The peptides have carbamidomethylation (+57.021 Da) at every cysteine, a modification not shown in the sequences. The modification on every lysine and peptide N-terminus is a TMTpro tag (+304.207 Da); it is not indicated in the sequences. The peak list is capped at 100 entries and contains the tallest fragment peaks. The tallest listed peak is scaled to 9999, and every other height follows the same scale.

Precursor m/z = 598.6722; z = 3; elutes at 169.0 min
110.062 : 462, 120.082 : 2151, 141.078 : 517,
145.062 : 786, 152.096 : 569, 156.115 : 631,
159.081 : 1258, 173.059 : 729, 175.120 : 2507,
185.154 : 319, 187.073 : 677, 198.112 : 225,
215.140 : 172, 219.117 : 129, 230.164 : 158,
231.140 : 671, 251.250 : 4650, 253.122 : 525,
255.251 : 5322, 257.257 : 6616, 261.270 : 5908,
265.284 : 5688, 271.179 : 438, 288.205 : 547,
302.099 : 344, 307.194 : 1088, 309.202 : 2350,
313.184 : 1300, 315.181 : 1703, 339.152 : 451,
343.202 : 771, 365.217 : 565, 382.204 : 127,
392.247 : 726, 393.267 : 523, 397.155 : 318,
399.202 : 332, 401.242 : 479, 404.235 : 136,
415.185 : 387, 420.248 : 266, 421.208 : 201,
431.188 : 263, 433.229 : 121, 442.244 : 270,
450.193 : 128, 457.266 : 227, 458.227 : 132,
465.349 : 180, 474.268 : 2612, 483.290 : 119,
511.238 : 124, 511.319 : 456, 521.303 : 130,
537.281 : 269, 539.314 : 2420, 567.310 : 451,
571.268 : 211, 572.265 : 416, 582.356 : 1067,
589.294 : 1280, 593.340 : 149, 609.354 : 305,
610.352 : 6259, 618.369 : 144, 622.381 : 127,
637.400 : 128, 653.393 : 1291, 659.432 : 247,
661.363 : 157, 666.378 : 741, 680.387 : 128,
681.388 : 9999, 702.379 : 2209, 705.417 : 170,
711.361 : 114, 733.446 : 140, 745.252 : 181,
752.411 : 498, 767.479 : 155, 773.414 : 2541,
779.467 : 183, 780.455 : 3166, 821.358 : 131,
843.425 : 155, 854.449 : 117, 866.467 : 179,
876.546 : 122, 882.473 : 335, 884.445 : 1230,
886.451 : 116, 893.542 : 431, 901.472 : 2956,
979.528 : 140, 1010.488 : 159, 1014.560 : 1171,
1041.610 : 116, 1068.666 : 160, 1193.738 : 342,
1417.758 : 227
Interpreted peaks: y1 at 175.12, y2 at 288.21, y4 at 474.27, y5 at 589.29, y6 at 702.38, y7 at 773.41, y8 at 901.47, y9 at 1014.56, b1 at 392.25, b2 at 539.31, b3 at 610.35, b4 at 681.39, b5 at 780.46, b6 at 893.54, y2-NH3 at 271.18, y5-NH3 at 572.27, y8-NH3 at 884.45, b2-H2O at 521.30, a2 at 511.32, a3 at 582.36, a4 at 653.39, int GE at 187.07, int DGE at 302.10, int LDGE at 415.19, imm(F) at 120.08
Putative peptide: SFAAVIQALDGEIR 99%
Modified residues: only the fixed ones | Chemical formula: C74[13C]7H133N19[15N]2O24 | Calculated monoisotopic mass: 1793.0008 Da | Error: -3.4 ppm | Backbone bonds with an ion: 12 of 13 | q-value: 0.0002 | Precursor neutral mass: 1792.995 Da

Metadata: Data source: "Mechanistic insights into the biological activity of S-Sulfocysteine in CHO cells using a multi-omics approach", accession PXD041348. This sample is of Cricetulus griseus origin. Proteolytic enzyme: trypsin. The measurements were made on timsTOF Pro.